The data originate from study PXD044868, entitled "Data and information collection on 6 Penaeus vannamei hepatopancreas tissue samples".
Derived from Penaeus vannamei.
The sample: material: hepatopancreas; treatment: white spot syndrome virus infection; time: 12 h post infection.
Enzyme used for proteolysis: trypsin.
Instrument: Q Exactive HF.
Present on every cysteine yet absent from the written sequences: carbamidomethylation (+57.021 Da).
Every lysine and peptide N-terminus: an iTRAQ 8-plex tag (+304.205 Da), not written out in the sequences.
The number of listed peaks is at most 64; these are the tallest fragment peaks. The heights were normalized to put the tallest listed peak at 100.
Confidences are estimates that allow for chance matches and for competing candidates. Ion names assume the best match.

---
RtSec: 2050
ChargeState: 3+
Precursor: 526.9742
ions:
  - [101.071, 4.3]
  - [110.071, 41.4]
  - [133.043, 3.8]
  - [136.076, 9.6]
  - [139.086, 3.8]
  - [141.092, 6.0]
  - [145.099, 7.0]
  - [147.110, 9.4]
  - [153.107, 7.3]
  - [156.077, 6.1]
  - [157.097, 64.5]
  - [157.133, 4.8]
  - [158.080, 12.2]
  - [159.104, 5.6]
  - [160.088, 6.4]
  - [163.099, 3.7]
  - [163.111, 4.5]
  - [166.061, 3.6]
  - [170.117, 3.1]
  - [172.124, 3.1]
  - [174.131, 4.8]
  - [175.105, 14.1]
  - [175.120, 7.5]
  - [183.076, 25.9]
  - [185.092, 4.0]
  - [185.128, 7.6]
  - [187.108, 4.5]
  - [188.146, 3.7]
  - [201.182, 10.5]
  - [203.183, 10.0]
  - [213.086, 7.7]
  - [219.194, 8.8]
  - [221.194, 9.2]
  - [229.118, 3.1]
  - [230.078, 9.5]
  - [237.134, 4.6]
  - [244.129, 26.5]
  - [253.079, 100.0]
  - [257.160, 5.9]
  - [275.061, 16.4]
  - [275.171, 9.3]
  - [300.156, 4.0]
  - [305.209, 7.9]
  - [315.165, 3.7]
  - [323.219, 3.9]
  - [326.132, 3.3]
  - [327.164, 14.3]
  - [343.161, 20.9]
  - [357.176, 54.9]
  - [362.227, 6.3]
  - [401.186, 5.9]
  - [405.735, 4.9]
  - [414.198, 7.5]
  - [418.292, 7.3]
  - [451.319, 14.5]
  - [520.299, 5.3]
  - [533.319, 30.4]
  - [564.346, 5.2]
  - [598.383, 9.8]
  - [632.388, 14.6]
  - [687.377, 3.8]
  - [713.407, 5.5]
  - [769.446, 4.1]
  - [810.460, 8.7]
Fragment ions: y1 451.319; y2 598.383; y3 713.407; y4 810.460; y4++ 405.735; b1 418.292; b2 533.319; b3 632.388; b4 769.446; Imm-H 110.071; intact tag 305.209
Best candidate: IDVHPDFK
Posterior probability: 99%
Other contenders: n/a
PTMs: only the fixed ones; Formula: C59[13C]14H115N17[15N]2O19; Explained intensity: 20%; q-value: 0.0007; From protein: Masquerade-like protein (C7M84_000416, A0A3R7N9H7); Position in protein: 657-664; Species: Penaeus vannamei; Measured neutral mass: 1577.901 Da; Order not shown by the fragments: none